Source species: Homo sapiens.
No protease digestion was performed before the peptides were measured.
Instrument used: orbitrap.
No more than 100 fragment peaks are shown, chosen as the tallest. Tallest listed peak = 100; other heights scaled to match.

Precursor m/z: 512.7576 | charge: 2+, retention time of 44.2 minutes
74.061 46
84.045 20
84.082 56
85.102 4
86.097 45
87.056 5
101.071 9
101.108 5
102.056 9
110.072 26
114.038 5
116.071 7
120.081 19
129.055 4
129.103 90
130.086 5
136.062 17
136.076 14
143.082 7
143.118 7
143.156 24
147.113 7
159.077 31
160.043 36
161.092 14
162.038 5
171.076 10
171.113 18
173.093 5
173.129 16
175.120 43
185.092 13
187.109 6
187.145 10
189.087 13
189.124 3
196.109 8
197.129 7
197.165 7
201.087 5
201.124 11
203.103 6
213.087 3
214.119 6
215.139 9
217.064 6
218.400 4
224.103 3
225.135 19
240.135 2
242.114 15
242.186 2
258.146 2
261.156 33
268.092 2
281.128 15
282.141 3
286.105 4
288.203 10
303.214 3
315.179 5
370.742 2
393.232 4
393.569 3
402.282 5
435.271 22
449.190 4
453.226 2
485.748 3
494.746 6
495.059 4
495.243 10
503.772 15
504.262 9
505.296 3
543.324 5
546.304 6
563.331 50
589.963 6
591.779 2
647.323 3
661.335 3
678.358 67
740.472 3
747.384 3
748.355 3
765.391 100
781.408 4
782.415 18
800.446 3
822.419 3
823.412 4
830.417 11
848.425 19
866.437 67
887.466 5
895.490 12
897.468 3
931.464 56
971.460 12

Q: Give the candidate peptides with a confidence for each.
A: GTTSDQFLR
How sure: 99%

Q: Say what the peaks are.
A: 74.061 imm(T); 84.045 imm(Q-NH3); 86.097 imm(L/I); 101.071 imm(Q); 120.081 imm(F); 159.077 b2; 175.120 y1; 242.114 b3-H2O; 288.203 y2; 435.271 y3; 546.304 y4-NH3; 563.331 y4; 661.335 y5-NH3; 678.358 y5; 747.384 y6-H2O; 765.391 y6; 848.425 y7-H2O; 866.437 y7

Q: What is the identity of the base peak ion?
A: The identity of the m/z 765.391 peak is y6: the last 6 residues (SDQFLR), charge 1+.

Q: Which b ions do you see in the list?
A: b2.

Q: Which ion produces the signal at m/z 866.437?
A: The ion y7 gives the peak at m/z 866.437; it corresponds to the last 7 residues (TSDQFLR), charge 1+.